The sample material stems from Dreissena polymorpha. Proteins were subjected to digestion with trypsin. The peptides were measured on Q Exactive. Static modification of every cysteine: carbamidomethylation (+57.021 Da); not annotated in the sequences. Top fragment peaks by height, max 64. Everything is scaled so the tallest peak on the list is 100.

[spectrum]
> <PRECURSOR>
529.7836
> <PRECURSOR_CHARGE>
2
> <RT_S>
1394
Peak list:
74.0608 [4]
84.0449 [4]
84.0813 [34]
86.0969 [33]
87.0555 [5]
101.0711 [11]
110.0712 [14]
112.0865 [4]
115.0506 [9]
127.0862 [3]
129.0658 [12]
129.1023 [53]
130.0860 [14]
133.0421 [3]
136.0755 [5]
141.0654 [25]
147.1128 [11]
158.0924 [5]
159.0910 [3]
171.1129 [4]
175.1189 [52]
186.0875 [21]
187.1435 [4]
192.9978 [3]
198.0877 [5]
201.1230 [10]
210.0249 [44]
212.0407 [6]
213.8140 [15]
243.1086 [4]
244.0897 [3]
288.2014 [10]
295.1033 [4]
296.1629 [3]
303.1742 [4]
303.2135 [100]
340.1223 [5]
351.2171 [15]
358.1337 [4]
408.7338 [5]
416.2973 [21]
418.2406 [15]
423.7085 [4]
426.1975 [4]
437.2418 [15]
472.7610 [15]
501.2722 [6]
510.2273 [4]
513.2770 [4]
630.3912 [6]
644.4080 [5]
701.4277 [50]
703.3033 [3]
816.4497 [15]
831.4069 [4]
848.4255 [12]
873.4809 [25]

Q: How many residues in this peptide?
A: Number of residues: 11.

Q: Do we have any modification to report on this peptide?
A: No reportable modification.

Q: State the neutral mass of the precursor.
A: 1057.553 Da, found by subtracting 1.00728 from the m/z and multiplying the difference by 2.

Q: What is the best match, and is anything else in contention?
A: GGAGDGLIDKR
Assignment confidence: very high
Could also be: none close

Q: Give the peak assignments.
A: immonium K-NH3 (84.0813), immonium L/I (86.0969), a2+ (87.0555), internal-GA-CO (101.0711), immonium R-NH3 (112.0865), b2+ (115.0506), internal-GA (129.0658), a3+ (158.0924), internal-GL (171.1129), y1+ (175.1189), b3+ (186.0875), b4+ (243.1086), y2+ (303.2135), b5-H2O+ (340.1223), y6++ (351.2171), b5+ (358.1337), y7++ (408.7338), y3+ (418.2406), y8++ (437.2418), y9++ (472.7610), y10++ (501.2722), b7-H2O+ (510.2273), y5+ (644.4080), y6+ (701.4277), y7+ (816.4497), y8+ (873.4809)